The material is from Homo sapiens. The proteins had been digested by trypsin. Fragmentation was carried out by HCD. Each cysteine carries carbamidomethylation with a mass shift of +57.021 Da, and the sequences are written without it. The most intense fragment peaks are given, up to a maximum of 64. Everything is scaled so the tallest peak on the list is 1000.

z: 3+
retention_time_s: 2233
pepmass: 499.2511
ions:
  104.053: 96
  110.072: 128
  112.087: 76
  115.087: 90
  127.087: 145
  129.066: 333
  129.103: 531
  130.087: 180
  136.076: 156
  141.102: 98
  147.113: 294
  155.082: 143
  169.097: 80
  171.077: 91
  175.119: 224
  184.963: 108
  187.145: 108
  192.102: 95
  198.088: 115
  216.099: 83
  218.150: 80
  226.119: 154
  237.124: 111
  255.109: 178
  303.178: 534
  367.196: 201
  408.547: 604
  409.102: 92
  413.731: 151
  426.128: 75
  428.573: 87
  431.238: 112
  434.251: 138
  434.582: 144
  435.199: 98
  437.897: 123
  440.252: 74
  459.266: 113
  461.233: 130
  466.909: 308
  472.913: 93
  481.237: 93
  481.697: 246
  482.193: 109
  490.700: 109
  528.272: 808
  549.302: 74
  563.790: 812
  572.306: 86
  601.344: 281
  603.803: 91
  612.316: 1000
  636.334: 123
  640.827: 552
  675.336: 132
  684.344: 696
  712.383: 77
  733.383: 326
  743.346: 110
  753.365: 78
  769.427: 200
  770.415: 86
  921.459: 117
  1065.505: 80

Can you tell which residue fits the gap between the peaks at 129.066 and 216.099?
The gap comes to 87.033. The residue that fits is serine (S), residue mass 87.032.

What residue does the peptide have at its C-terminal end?
That is arginine (R).

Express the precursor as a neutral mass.
That works out to 1494.731 Da: (m/z − 1.00728) × 3.

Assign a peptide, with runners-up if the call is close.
{"GASGPAGVRGPNGDAGR": 0.99}

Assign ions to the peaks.
112.087 (imm R-NH3), 127.087 (int GP-CO), 129.066 (b2+), 141.102 (int PA-CO), 155.082 (int GP), 169.097 (int PA), 175.119 (y1+), 198.088 (b3-H2O+), 216.099 (b3+), 226.119 (int GPA), 255.109 (b4-H2O+), 303.178 (y3+), 528.272 (y11++), 563.790 (y12++), 603.803 (y13-NH3++), 612.316 (y13++), 640.827 (y14++), 675.336 (y15-H2O++), 684.344 (y15++), 743.346 (y8+)

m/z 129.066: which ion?
The ion b2+ gives the peak at m/z 129.066; it corresponds to the first 2 residues (GA), charge 1+.

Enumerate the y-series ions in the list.
y1, y3, y8, y11, y12, y13, y14 and y15.

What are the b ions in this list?
b2 and b3.